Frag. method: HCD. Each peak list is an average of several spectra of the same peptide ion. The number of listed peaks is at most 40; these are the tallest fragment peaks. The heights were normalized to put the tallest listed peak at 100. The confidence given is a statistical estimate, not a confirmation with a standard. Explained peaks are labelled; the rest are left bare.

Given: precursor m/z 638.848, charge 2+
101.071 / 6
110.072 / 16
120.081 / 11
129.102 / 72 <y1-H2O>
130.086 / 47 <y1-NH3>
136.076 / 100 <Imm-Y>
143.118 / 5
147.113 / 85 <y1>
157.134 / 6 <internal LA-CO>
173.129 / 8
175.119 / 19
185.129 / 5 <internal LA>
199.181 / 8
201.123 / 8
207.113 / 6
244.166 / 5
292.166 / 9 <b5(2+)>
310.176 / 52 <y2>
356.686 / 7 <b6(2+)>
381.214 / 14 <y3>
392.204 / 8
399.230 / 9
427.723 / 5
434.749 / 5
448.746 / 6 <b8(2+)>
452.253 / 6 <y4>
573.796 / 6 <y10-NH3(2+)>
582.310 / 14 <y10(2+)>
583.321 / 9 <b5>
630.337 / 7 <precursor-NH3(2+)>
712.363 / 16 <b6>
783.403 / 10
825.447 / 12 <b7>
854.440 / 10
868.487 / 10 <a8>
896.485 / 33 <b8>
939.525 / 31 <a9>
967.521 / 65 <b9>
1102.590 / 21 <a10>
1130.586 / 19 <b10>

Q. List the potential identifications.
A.
* LPTRDELAAYK (prob. 99%)

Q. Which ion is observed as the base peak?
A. m/z 136.076 is due to Imm-Y, that is, the immonium ion of tyrosine.

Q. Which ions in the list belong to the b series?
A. b5, b6, b7, b8, b9 and b10.